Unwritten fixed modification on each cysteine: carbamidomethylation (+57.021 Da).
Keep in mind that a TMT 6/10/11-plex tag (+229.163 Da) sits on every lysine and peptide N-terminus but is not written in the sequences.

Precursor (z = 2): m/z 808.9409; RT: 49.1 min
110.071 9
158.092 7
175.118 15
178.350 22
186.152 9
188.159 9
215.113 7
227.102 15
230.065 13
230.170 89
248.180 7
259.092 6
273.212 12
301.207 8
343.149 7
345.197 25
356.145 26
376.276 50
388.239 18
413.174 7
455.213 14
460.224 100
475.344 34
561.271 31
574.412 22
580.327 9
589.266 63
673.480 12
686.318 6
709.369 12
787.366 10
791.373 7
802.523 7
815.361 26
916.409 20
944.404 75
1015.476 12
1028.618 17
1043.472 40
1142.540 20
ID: DDEPEEVVVK
Probability correct: 99%
Chemical formula: C65[13C]8H119N13[15N]2O25; Theoretical neutral mass: 1615.8711 Da; Mass error: -2.4 ppm; Backbone bonds with an ion: 9 of 9; Protein: DNA excision repair protein ERCC-6-like (ERCC6L, Q2NKX8); Position in protein: 1007-1016; Taxon: Homo sapiens
Fragment matches:
110.071 9 ?
158.092 7 ?
175.118 15 ?
178.350 22 ?
186.152 9 ?
188.159 9 ?
215.113 7 ?
227.102 15 internal-EP
230.065 13 ?
230.170 89 tag ion
248.180 7 ?
259.092 6 internal-EE
273.212 12 ?
301.207 8 ?
343.149 7 ?
345.197 25 b1
356.145 26 internal-EPE
376.276 50 y1
388.239 18 ?
413.174 7 ?
455.213 14 internal-PEEV
460.224 100 b2
475.344 34 y2
561.271 31 a3
574.412 22 y3
580.327 9 ?
589.266 63 b3
673.480 12 y4
686.318 6 b4
709.369 12 ?
787.366 10 a5
791.373 7 ?
802.523 7 y5
815.361 26 b5
916.409 20 a6
944.404 75 b6
1015.476 12 a7
1028.618 17 y7
1043.472 40 b7
1142.540 20 b8

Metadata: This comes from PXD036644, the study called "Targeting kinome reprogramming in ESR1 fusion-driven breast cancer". Organisms in this study: Homo sapiens and Mus musculus. Experimental condition: material: patient-derived xenograft tumor; clinical group: ER-positive breast cancer; fraction: 04. The proteins had been digested by trypsin. Instrument: LTQ Orbitrap; fragmentation: HCD.